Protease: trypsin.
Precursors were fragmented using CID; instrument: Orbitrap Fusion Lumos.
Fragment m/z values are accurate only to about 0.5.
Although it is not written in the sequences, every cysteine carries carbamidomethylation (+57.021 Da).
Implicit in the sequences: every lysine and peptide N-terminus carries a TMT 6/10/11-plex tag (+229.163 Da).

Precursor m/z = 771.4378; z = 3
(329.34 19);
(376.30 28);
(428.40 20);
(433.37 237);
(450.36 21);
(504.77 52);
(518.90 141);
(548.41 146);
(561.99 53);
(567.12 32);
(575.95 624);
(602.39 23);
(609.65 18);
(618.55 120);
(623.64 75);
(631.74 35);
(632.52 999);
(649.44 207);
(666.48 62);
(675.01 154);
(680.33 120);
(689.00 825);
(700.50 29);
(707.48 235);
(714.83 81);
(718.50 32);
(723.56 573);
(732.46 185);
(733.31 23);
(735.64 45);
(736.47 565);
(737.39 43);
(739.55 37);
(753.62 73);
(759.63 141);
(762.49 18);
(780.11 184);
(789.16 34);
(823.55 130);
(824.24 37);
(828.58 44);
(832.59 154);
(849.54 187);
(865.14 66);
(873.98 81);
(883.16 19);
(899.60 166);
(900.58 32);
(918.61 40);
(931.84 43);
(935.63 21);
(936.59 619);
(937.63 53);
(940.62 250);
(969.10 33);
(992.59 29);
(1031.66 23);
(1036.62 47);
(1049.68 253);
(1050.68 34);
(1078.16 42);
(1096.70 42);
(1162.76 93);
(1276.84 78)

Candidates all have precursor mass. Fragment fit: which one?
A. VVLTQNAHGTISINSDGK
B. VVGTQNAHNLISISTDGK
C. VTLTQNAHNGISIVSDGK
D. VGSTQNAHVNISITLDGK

B: VVGTQNAHNLISISTDGK.

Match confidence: 0.99
Peak annotations:
329.34,b1
376.30,y1
428.40,b2
433.37,y2
518.90,b8^2+
548.41,y3
575.95,b9^2+
632.52,b10^2+
649.44,y4
689.00,b11^2+
707.48,y11^2+
718.50,y5-H2O
723.56,b12-H2O^2+
732.46,b12^2+
736.47,y5
737.39,y5 M+1
780.11,b13-H2O^2+
789.16,b13^2+
823.55,b14-H2O^2+
828.58,b6
832.59,b14^2+ or y6-NH3
849.54,y6
873.98,b15-H2O^2+
899.60,b7
900.58,b7 M+1
918.61,y7-H2O
936.59,y7
937.63,y7 M+1
940.62,b16^2+
969.10,b17^2+
992.59,y17^2+
1031.66,y8-H2O
1036.62,b8
1049.68,y8
1050.68,y8 M+1
1162.76,y9
1276.84,y10